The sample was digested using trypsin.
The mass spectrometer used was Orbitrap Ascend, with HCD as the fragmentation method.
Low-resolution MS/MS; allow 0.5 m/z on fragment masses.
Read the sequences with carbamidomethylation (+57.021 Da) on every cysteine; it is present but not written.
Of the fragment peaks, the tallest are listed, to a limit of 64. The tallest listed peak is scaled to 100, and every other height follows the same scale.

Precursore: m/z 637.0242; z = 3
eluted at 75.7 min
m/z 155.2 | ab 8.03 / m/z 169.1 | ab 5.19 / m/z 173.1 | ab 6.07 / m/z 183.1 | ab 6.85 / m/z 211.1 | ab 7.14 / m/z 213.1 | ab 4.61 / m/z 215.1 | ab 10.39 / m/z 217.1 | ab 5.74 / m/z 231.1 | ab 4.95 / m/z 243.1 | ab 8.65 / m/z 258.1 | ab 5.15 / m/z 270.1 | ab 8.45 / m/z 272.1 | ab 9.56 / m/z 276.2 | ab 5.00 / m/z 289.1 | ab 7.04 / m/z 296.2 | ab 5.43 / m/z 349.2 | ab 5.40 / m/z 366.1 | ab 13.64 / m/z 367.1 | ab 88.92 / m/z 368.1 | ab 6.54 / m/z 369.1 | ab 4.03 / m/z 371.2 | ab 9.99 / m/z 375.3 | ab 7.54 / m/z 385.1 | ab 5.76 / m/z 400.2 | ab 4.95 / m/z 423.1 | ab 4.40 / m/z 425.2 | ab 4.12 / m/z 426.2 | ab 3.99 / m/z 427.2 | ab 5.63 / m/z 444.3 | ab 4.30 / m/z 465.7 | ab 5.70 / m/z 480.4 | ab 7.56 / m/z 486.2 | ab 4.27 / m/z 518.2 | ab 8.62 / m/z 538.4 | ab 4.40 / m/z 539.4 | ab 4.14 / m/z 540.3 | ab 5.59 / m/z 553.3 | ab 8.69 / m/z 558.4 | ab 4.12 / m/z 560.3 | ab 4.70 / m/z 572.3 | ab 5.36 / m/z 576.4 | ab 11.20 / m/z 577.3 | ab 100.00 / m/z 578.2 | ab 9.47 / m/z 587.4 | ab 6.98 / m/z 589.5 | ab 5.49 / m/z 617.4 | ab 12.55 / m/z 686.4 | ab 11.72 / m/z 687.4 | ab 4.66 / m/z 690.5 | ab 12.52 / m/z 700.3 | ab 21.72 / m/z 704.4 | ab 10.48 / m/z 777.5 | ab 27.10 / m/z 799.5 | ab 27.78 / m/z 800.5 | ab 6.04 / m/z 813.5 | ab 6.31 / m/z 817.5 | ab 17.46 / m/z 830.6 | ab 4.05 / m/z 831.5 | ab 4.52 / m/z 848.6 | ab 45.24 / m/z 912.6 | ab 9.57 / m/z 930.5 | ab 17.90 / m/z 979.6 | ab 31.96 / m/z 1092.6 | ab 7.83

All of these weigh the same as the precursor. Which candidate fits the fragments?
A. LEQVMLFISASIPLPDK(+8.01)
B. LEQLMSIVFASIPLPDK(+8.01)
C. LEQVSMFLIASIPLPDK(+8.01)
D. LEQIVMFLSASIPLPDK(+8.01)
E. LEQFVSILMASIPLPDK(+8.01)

E, that is, LEQFVSILMASIPLPDK(+8.01). In terms of matched b and y ions, the counts are 12 for A, 12 for B, 12 for C, 12 for D and 19 for E.

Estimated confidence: 99%
Peak labels: 155.2 = y(1); 215.1 = a(2); 243.1 = b(2); 270.1 = y(2); 349.2 = y(3)-H2O; 367.1 = y(3); 368.1 = y(3) 13C; 371.2 = b(3); 480.4 = y(4); 518.2 = b(4); 560.3 = y(5)-NH3; 577.3 = y(5); 578.2 = y(5) 13C; 617.4 = b(5); 686.4 = b(6)-H2O; 690.5 = y(6); 704.4 = b(6); 777.5 = y(7); 799.5 = b(7)-H2O; 817.5 = b(7); 830.6 = y(8)-H2O; 848.6 = y(8); 912.6 = b(8)-H2O; 930.5 = b(8); 979.6 = y(9); 1092.6 = y(10)